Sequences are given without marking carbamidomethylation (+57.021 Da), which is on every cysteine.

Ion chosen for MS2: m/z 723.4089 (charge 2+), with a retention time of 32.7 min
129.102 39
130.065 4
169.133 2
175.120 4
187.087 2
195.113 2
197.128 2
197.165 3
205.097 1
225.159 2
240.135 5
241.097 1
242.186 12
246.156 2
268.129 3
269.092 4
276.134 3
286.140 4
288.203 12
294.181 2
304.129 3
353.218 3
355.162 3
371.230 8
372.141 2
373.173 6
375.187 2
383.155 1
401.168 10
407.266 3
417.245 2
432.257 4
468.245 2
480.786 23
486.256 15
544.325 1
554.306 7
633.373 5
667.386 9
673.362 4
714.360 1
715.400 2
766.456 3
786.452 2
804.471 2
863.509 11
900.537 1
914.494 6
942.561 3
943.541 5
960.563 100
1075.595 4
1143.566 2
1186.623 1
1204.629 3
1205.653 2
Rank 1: LKQ(deam)DPPVIHELR - 0.99
Formula: C65H108N18O19
Theoretical neutral mass: 1444.8038 Da
Bonds covered: 10 of 11
From protein: DnaJ homolog subfamily B member 4 (DNAJB4, Q9UDY4)
Location: 154-165
Neutral mass: 1444.803 Da
Residues whose order the peaks leave open: L1-K2
Matched peaks: internal PV-CO at 169.133; y1 at 175.120; internal PP at 195.113; internal PV at 197.128; b2-NH3 at 225.159; b2 at 242.186; y2 at 288.203; internal PPV at 294.181; b3-H2O at 353.218; b3 at 371.230; internal KQ(deam)D at 373.173; internal PPVI at 407.266; y3 at 417.245; y7^2 at 432.257; b4-H2O at 468.245; y8^2 at 480.786; b4 at 486.256; internal PPVIH at 544.325; y4 at 554.306; y5 at 667.386; internal PPVIHE at 673.362; y6 at 766.456; y7 at 863.509; y8-NH3 at 943.541; y8 at 960.563; y9 at 1075.595; y10-H2O at 1186.623; y10 at 1204.629

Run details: The specimen is from Homo sapiens. The digesting enzyme was trypsin. Spectra were acquired by HCD fragmentation.